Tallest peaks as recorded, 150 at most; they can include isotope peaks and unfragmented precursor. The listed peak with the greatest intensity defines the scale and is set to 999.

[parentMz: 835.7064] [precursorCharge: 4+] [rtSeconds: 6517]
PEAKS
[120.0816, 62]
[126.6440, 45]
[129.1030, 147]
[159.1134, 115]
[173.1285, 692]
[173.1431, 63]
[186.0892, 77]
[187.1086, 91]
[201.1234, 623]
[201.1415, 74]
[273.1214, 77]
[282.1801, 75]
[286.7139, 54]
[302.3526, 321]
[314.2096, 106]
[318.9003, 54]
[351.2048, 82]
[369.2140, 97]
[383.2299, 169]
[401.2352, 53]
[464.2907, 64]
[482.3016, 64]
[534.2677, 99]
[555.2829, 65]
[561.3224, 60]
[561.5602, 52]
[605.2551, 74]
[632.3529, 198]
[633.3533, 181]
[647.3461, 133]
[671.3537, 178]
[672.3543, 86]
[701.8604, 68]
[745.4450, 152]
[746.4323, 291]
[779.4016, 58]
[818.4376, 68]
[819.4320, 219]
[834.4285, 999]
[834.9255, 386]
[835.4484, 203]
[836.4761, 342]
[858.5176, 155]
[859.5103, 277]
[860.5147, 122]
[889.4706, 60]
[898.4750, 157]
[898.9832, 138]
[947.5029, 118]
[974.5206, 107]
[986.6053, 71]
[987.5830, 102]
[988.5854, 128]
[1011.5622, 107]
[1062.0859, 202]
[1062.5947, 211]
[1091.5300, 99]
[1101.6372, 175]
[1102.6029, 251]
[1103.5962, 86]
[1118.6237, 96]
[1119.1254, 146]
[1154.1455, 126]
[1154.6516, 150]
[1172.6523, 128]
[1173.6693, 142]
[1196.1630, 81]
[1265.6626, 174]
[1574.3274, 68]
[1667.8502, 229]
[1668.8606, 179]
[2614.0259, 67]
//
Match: SLLSVASDLM(+15.99)ALTLLKPPAHYGADIVLGSSQR - 99%
PTMs: oxidation on M10 | Calculated mass: 3338.7908 Da | Mass error: +1.7 ppm | Bond coverage: 17 of 31 | Protein match: Glycine dehydrogenase (decarboxylating), mitochondrial (GCV2, P49095) | Protein positions: 306-337 | Protein's organism: Saccharomyces cerevisiae | Order taken from the database: S1-L2, A6-M10, P17-A19, G22-A23, I25-V26, G28-R32
Peak assignments: 159.1134 -> internal SV-CO; 173.1285 -> a2; 187.1086 -> internal SV; 201.1234 -> b2; 314.2096 -> b3; 383.2299 -> b4-H2O; 401.2352 -> b4; 482.3016 -> b5-H2O; 534.2677 -> y5; 647.3461 -> y6; 701.8604 -> y13++; 859.5103 -> y8; 860.5147 -> y8 isotope; 889.4706 -> y17-H2O++; 898.4750 -> y17++; 898.9832 -> y17++ isotope; 947.5029 -> y27+++; 974.5206 -> y9; 1011.5622 -> y19++; 1062.0859 -> y20++; 1062.5947 -> y20++ isotope; 1102.6029 -> y11; 1118.6237 -> y21++; 1119.1254 -> y21++ isotope; 1154.1455 -> y22++; 1154.6516 -> y22++ isotope; 1265.6626 -> y12; 1574.3274 -> b31-H2O++; 1667.8502 -> y16; 1668.8606 -> y16 isotope

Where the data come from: The specimen is from Saccharomyces cerevisiae. Recorded for this sample: material: isolated mitochondria; extract: digitonin-solubilised protein complexes, blue native gel slice; fraction: gel slice 113. Proteins were subjected to digestion with trypsin. Instrument for these spectra: Orbitrap Exploris 480.